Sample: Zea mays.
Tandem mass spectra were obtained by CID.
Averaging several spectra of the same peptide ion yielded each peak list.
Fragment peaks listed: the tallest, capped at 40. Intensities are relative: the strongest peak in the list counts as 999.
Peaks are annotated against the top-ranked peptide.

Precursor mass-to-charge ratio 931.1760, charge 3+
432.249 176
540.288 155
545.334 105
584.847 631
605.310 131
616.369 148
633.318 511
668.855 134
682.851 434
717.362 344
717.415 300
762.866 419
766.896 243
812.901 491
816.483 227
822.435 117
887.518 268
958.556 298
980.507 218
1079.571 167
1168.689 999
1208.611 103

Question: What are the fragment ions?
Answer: y(4) 432.249; y(5) +L 545.334; y(6) +A 616.369; y(7) +T 717.415; y(8) +V 816.483; y(9) +A 887.518; y(10) +A 958.556; y(12) +PI 1168.689; y(12)++ 584.847; b(8) 822.435; b(10) +SA 980.507; b(11) +V 1079.571; b(11)++ 540.288; b(12) +E 1208.611; b(13)++ +G 633.318; b(14)++ +V 682.851; b(15)++ +C[Carbamidomethyl] 762.866

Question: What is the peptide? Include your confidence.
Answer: TAARPPEVSAVEGVC[Carbamidomethyl]VPIAAVTALGSLR (near certain, 99%)

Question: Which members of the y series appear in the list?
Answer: y4, y5, y6, y7, y8, y9, y10 and y12.